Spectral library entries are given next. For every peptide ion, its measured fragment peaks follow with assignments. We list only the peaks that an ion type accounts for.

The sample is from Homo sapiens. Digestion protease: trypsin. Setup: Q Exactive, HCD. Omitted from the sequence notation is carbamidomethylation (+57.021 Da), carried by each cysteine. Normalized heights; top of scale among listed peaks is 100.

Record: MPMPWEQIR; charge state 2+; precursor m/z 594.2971
84.046	8	Imm-E-H2O
86.097	100	Imm-L/I
101.072	6	Imm-Q
102.056	6	Imm-E
104.054	43	Imm-M
158.095	4	y1-NH3
159.094	17	Imm-W
175.121	31	y1
201.106	21	a2
229.103	21	b2
284.141	4	int PW
288.206	5	y2
360.144	18	b3
414.726	27	y6 2+
480.251	4	y7 2+
731.391	9	y5
828.445	71	y6
1056.546	11	y8
Conf.: near certain, 99%

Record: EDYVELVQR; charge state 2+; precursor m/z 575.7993
84.045	13	Imm-E-H2O
86.098	100	Imm-L/I
102.056	18	a1
136.077	65	Imm-Y
175.116	72	y1
217.086	34	a2
227.068	10	b2-H2O
245.080	22	b2
303.180	11	y2
341.222	21	int LVQ
402.253	14	y3
515.324	32	y4
644.378	62	y5
743.447	20	y6
Conf.: near certain, 99%

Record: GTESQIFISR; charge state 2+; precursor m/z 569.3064
84.046	32	Imm-E-H2O
86.098	61	Imm-L/I
101.072	13	Imm-Q
102.056	78	Imm-E
120.083	17	Imm-F
131.083	33	a2
141.067	51	b2-H2O
159.077	39	b2
175.121	33	y1
199.073	7	int ES-H2O
201.127	10	int IS
216.101	13	int SQ
217.084	6	int ES
245.128	9	y2-NH3
262.153	34	y2
270.111	36	b3-H2O
288.125	6	b3
345.144	7	int ESQ
357.143	10	b4-H2O
375.150	6	b4
375.243	33	y3
485.207	7	b5-H2O
522.310	100	y4
560.291	12	precursor-H2O 2+
598.295	6	b6-H2O
635.394	77	y5
746.416	6	y6-NH3
763.456	32	y6
833.458	10	y7-NH3
850.485	86	y7
961.522	8	y8-H2O
962.501	7	y8-NH3
979.521	31	y8
Conf.: near certain, 99%